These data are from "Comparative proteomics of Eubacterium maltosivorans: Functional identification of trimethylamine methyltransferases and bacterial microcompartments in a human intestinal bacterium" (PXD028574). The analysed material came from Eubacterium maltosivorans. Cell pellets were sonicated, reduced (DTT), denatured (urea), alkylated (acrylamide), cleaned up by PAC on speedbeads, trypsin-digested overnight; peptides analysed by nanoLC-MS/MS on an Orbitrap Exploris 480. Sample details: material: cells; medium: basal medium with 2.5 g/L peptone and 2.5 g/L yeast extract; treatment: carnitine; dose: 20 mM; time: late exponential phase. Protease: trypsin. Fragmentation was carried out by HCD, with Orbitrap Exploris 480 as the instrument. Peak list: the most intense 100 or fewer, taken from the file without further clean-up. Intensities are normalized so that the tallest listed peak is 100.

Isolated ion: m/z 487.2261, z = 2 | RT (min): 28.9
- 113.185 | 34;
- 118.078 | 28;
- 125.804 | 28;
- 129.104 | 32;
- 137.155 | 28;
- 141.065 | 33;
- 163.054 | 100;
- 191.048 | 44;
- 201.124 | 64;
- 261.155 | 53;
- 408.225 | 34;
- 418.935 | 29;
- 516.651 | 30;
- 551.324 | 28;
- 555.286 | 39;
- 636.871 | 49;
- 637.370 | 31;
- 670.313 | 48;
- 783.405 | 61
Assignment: SCLDFFNK [secure, 99%]
Mods: none
Chemical formula: C44H64N10O13S
Theoretical neutral mass: 972.4375 Da
Precursor mass error: +0.1 ppm
Explained intensity: 52%
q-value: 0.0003
Source protein: TetR/AcrR family transcriptional regulator (CPZ25_006090, A0A4P9C8E3)
Observed mass: 972.438 Da
Order not fixed by the main ion series: S1-C2, N7-K8
Ion assignments: 163.054 (a2) | 783.405 (y6) | 261.155 (y2) | 670.313 (y5) | 191.048 (b2) | 555.286 (y4) | 408.225 (y3) | 129.104 (y1-H2O)